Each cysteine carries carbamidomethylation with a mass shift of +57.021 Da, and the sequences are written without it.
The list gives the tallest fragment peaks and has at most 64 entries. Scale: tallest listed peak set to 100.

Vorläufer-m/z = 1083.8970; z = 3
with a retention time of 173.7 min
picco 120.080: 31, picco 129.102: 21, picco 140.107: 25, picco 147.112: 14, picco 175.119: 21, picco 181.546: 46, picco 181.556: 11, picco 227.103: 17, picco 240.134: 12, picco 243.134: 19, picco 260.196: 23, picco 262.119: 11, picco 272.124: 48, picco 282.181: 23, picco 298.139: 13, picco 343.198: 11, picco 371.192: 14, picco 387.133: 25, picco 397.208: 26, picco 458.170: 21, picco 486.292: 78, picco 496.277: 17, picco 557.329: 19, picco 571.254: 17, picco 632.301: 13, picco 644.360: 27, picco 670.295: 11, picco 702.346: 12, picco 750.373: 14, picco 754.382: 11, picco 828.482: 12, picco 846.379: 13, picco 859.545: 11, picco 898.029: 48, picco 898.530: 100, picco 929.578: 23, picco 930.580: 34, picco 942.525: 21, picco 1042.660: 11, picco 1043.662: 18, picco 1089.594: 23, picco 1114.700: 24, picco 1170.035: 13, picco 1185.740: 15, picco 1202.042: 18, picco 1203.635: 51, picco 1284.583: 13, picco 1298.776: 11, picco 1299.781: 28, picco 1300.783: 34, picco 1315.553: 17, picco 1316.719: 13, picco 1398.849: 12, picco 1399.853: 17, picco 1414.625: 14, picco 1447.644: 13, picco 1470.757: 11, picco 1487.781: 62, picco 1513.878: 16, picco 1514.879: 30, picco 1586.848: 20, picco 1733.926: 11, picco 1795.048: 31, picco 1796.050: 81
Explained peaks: 120.080 b2-H2O 2+, 129.102 y1-H2O, 147.112 y1, 240.134 b2-NH3, 260.196 y2, 298.139 APE internal, 343.198 K(prop)SA internal, 371.192 PTTA internal, 486.292 y4, 557.329 y5, 632.301 PTTAFN internal, 644.360 y6, 702.346 b13 2+, 750.373 b14-NH3 2+, 828.482 y7, 942.525 y8, 1089.594 y9, 1203.635 y10, 1316.719 y11, 1470.757 y13-NH3, 1487.781 y13, 1586.848 y14, 1733.926 y15
Candidate sequences: {"QKVEGTEPTTAFNLFVGNLNFNK(prop)SAPELK": 0.90}
Calculated monoisotopic mass: 3248.6717 Da
Error: -0.8 ppm
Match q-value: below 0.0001
Protein's organism: Homo sapiens
Observed mass: 3248.669 Da
Order not fixed by the main ion series: Q1-N13, G17-N18, P26-E27

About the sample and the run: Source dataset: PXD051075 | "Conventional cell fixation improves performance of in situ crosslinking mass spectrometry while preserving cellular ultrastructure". Organisms in this study: Escherichia coli and Homo sapiens. Experimental condition: strain: A549; material: cells; treatment: 4% formaldehyde fixation; dose: 1 mM labeling reagent; time: 30 min labeling; medium: Ham's F-12K with 10% FBS. Cleaved with trypsin. Spectra were acquired by HCD fragmentation; the instrument was Orbitrap Eclipse.